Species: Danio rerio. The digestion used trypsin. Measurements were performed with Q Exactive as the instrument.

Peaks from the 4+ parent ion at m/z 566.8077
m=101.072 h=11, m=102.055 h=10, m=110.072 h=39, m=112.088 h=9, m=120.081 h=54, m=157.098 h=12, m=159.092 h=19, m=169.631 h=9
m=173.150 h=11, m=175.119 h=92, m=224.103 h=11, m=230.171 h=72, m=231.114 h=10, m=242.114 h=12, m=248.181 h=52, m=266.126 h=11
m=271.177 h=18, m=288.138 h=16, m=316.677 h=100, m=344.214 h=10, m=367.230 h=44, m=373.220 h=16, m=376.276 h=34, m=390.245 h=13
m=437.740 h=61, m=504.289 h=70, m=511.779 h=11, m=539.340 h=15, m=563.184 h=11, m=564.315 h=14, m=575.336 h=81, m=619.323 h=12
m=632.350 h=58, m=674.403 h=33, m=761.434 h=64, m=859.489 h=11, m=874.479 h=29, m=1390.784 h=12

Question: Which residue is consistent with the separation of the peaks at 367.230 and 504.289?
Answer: For a gap of 137.059, the match is histidine (H), with residue mass 137.059.

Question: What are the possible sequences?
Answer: [TMT6plex]-HHQIEFTGGLGPSVGMVLR
Confidence: almost certain

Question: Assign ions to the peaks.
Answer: {"immonium Q": 101.072, "immonium E": 102.055, "immonium H": 110.072, "immonium R-NH3": 112.088, "immonium F": 120.081, "internal VG": 157.098, "y1+": 175.119, "internal GPS-H2O": 224.103, "intact tag": 230.171, "internal GPS": 242.114, "internal HQ": 266.126, "y2-NH3+": 271.177, "internal VGM": 288.138, "b3++": 316.677, "b1+": 367.230, "b4++": 373.220, "b5++": 437.740, "b2+": 504.289, "y5+": 575.336, "b3+": 632.350, "y6+": 674.403, "y7+": 761.434, "b5+": 874.479}

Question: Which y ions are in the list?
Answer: y1, y5, y6 and y7.